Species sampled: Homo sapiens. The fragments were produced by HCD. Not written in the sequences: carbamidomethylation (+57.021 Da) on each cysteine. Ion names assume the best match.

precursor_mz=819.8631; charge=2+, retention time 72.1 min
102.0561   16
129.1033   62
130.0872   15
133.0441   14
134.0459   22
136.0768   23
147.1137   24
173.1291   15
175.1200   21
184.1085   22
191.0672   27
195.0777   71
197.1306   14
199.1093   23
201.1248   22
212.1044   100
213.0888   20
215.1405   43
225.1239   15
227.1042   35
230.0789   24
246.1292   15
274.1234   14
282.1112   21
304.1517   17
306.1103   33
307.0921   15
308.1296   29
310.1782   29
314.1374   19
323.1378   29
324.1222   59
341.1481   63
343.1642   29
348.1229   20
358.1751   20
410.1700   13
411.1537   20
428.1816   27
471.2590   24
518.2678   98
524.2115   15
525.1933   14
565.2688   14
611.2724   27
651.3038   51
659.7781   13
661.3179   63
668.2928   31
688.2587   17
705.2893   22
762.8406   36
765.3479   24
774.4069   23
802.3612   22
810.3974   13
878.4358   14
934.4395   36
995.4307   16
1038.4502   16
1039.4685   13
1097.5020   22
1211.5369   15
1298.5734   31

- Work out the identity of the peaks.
  m/z 134.0459: y1
m/z 191.0672: y2
m/z 304.1517: y3
m/z 661.3179: y6
m/z 774.4069: y7
m/z 934.4395: y8
m/z 1097.5020: y9
m/z 1211.5369: y10
m/z 1298.5734: y11
m/z 762.8406: y13++
m/z 212.1044: b2
m/z 341.1481: b3
m/z 428.1816: b4
m/z 705.2893: b6
m/z 668.2928: b11++
m/z 195.0777: b2-NH3
m/z 323.1378: b3-H2O
m/z 324.1222: b3-NH3
m/z 410.1700: b4-H2O
m/z 411.1537: b4-NH3
m/z 524.2115: b5-H2O
m/z 525.1933: b5-NH3
m/z 688.2587: b6-NH3
m/z 659.7781: b11-NH3++
m/z 184.1085: a2
m/z 199.1093: int(PE-CO)
m/z 227.1042: int(PE)
m/z 230.0789: int(ND)
m/z 246.1292: int(CL-CO)
m/z 274.1234: int(CL)
m/z 314.1374: int(PES)
m/z 343.1642: int(NDL)
m/z 358.1751: int(KND)
m/z 471.2590: int(LKND)
m/z 102.0561: imm E
m/z 133.0441: imm C(cam)
m/z 136.0768: imm Y

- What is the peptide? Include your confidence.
  NPESNYCLKNDLGN(deam)
Posterior probability: 99%

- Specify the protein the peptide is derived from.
  All-trans-retinol dehydrogenase [NAD(+)] ADH1B (ADH1B, P00325), residues 106 to 119 (not unique: other genes encoding it, 1).

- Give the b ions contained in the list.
  b2, b3, b4, b6 and b11.

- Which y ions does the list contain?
  y1, y2, y3, y6, y7, y8, y9, y10, y11 and y13.

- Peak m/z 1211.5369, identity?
  Peak at m/z 1211.5369, assigned y10: the last 10 residues (NYCLKNDLGN), charge 1+.